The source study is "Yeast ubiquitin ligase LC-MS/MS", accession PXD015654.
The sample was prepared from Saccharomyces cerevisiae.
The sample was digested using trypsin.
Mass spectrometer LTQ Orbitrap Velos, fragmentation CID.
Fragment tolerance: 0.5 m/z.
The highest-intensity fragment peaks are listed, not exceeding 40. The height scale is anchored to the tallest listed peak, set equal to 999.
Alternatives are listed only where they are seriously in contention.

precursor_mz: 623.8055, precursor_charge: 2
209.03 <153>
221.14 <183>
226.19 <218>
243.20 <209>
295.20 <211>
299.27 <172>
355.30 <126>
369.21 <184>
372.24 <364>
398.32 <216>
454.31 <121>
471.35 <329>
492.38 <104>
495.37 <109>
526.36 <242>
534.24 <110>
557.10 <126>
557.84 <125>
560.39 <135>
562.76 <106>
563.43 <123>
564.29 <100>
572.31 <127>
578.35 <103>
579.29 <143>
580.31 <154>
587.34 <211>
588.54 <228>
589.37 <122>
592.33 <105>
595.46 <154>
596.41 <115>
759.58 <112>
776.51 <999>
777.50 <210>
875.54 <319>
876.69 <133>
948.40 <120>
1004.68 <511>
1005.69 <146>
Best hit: NQEVYSQVNR(+10.01)
Probability correct: 99%
Runners-up: nothing close
Calculated monoisotopic mass: 1245.5977 Da
Precursor error: -1.0 ppm
Share of listed intensity explained: 57%
Stretches of unproven order: N1-Q2, Y5-S6, N9-R10
Peak assignments:
209.03 <153> [unknown]
221.14 <183> [unknown]
226.19 <218> [b2-NH3+]
243.20 <209> [b2+]
295.20 <211> [unknown]
299.27 <172> [y2+]
355.30 <126> [b3-NH3+]
369.21 <184> [unknown]
372.24 <364> [b3+]
398.32 <216> [y3+]
454.31 <121> [b4-NH3+]
471.35 <329> [b4+]
492.38 <104> [unknown]
495.37 <109> [unknown]
526.36 <242> [y4+]
534.24 <110> [unknown]
557.10 <126> [unknown]
557.84 <125> [unknown]
560.39 <135> [unknown]
562.76 <106> [unknown]
563.43 <123> [unknown]
564.29 <100> [unknown]
572.31 <127> [unknown]
578.35 <103> [unknown]
579.29 <143> [unknown]
580.31 <154> [unknown]
587.34 <211> [unknown]
588.54 <228> [unknown]
589.37 <122> [unknown]
592.33 <105> [unknown]
595.46 <154> [unknown]
596.41 <115> [unknown]
759.58 <112> [unknown]
776.51 <999> [y6+]
777.50 <210> [y6+ isotope]
875.54 <319> [y7+]
876.69 <133> [y7+ isotope]
948.40 <120> [b8+]
1004.68 <511> [y8+]
1005.69 <146> [y8+ isotope]